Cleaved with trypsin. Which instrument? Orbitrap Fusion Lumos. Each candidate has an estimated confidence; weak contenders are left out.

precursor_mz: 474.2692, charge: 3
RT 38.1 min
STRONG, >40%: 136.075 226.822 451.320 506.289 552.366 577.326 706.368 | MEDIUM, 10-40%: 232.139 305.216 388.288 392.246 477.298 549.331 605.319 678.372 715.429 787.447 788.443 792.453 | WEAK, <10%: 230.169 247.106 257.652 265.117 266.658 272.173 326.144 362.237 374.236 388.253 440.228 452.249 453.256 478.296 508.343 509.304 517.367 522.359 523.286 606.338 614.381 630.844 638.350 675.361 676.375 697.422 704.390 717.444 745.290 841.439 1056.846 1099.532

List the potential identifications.
[TMTpro]-SNAEYTK[TMTpro]
Estimated probability: 98%

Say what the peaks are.
y1 451.320
y2 552.366
y3 715.429
b1 392.246
b2 506.289
b3 577.326
b4 706.368
y3-H2O 697.422
a2 478.296
a3 549.331
a4 678.372
internal-YT-H2O 247.106
internal-YT 265.117
Y immonium 136.075
cleaved tag 305.216

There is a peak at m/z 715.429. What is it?
The ion y3 accounts for m/z 715.429: the last 3 residues (YTK), charge 1+.